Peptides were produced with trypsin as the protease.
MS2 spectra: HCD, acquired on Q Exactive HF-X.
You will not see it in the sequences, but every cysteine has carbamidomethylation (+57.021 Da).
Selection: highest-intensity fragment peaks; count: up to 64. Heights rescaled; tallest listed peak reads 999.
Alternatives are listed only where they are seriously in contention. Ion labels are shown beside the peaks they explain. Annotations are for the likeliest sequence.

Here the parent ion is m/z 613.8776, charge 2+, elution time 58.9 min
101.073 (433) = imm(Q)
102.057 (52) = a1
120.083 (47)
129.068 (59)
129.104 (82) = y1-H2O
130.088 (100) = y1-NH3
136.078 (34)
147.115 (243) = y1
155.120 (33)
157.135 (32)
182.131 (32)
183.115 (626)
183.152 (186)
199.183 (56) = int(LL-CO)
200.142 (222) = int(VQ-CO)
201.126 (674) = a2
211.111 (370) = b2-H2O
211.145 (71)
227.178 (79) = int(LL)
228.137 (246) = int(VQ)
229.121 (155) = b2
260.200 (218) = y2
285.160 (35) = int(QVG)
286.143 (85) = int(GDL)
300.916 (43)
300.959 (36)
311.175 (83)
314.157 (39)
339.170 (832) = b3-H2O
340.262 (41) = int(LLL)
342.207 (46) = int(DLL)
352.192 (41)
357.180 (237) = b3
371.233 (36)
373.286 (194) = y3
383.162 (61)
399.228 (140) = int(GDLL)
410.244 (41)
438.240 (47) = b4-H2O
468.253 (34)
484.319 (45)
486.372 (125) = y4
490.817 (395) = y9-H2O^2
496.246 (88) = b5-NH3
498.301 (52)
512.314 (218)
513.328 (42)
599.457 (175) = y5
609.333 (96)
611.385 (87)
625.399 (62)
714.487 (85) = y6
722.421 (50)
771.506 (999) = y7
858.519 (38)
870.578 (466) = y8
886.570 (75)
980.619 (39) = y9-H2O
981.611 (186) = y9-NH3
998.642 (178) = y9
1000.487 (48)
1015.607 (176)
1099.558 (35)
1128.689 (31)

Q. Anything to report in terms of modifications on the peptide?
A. No modification to report.

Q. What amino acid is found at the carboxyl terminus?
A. Lysine, symbol K.

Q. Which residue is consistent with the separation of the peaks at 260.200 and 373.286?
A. The residue matching the gap of 113.086 is leucine or isoleucine (L/I), residue mass 113.084.

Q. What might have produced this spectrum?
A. EVQVGDLLLIK - 99%

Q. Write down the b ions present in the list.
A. b2 and b3.

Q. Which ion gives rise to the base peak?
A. You are looking at y7 at m/z 771.506, which corresponds to the last 7 residues (GDLLLIK), charge 1+.

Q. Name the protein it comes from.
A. P-type Cu(+) transporter (RAK27_17005, A0AAW9JU17, Carnobacterium maltaromaticum), residues 192 to 202.

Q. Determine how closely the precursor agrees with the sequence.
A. Calc. m/z 613.8714, error +10.1 ppm.